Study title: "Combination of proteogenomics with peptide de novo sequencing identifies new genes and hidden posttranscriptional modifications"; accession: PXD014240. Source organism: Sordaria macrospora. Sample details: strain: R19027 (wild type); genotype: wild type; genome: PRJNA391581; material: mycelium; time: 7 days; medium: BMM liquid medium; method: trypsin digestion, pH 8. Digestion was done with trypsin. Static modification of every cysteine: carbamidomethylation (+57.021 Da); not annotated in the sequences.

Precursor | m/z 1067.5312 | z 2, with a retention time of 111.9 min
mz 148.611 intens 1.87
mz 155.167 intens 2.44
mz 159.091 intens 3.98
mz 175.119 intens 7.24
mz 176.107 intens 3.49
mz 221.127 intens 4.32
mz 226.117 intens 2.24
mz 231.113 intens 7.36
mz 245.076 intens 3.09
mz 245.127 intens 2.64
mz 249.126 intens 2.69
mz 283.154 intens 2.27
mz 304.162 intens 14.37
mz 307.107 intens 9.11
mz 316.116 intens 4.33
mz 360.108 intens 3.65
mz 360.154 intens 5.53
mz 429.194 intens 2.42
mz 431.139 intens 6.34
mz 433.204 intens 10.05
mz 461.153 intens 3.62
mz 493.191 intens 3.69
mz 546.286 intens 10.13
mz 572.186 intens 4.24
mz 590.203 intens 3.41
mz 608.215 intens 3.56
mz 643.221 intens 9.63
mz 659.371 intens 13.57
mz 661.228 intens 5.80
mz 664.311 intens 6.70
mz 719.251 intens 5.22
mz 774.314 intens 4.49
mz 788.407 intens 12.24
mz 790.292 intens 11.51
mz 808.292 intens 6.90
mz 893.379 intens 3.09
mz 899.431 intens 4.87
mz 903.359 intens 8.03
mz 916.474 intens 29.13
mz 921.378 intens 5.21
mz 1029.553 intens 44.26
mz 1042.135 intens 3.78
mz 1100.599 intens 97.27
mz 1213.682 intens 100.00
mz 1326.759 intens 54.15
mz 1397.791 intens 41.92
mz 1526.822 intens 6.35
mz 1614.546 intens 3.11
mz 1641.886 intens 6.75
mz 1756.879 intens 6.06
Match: FTEDDEAIIALQELLEER
ID confidence: 99%
Elemental formula: C93H148N22O35; Intensity explained: 88%; Cleavages seen: 16 of 17; Source protein: Ran GTPase activating protein 1 (SMACR_02927, A0A8S8ZUX9); Protein positions: 322-339; Taxon: Sordaria macrospora; Order not fixed by the main ion series: F1-T2
What each peak is: 175.12 -> y_1 +R, 304.16 -> y_2 +E, 433.20 -> y_3 +E, 546.29 -> y_4 +L, 659.37 -> y_5 +L, 788.41 -> y_6 +E, 916.47 -> y_7 +Q, 1029.55 -> y_8 +L, 1100.60 -> y_9 +A, 1213.68 -> y_10 +I, 1326.76 -> y_11 +I, 1397.79 -> y_12 +A, 1526.82 -> y_13 +E, 1641.89 -> y_14 +D, 1756.88 -> y_15 +D, 249.13 -> b_2 +FT, 493.19 -> b_4 +ED, 608.22 -> b_5 +D, 808.29 -> b_7 +EA, 921.38 -> b_8 +I, 899.43 -> y_7-NH3, 231.11 -> b_2-H2O, 360.15 -> b_3-H2O, 590.20 -> b_5-H2O, 719.25 -> b_6-H2O, 790.29 -> b_7-H2O, 903.36 -> b_8-H2O, 221.13 -> a_2, 245.08 -> internal ED, 429.19 -> internal DEAI, 431.14 -> internal DDEA, 461.15 -> internal TEDD